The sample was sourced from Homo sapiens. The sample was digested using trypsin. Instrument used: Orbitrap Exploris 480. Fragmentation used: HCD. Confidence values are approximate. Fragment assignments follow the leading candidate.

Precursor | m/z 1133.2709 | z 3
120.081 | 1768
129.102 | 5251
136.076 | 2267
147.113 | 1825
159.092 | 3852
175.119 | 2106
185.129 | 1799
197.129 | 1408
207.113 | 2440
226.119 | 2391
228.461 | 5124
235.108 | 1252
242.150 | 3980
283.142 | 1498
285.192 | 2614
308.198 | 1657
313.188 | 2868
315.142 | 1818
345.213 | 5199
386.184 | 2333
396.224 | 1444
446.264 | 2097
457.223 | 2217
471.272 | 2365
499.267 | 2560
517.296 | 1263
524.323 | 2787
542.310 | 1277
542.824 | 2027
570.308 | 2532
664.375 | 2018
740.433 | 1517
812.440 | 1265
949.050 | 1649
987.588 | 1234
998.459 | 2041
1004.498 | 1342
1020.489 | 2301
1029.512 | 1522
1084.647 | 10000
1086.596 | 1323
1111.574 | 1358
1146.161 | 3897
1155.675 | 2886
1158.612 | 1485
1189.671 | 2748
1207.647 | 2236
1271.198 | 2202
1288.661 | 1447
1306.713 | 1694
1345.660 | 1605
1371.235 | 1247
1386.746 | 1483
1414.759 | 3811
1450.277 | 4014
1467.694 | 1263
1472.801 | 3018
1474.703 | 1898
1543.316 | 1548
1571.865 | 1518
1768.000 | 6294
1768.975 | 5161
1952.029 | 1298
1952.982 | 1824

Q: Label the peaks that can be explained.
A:
y1 +K 147.11
y3 +PT 345.21
y4 +T 446.26
y5 +A 517.30
y6 +F 664.38
y9 +PII 987.59
y10 +P 1084.65
y10^2 542.82
y11 +A 1155.68
y14 +STE 1472.80
y15 +V 1571.87
y17 +PV 1768.00
y22^2 1146.16
y23^2 +S 1189.67
y24^2 +Y 1271.20
y25^2 +A 1306.71
y26^2 +E 1371.24
y27^2 +S 1414.76
y28^2 +A 1450.28
y29^2 +W 1543.32
b2 +LA 185.13
b3 +G 242.15
b4 +A 313.19
b5 +W 499.27
b6 +A 570.31
b10 1020.49
y1-H2O 129.10
a4 285.19
a5 471.27
a6 542.31
int. PV 197.13
int. AY-CO 207.11
int. PQ 226.12
int. AY 235.11
int. PQG 283.14
int. PPI 308.20
int. AGAW 386.18
int. PQGL 396.22
int. PQGLK 524.32
imm. F 120.08
imm. Y 136.08
imm. W 159.09

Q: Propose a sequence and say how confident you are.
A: LAGAWASEAYSPQGLKPVVSTEAPPIIFATPTK
Posterior probability: 99%

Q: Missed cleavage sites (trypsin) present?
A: None were missed.

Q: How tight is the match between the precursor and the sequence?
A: Theoretical m/z 1133.2729; mass error -1.8 ppm.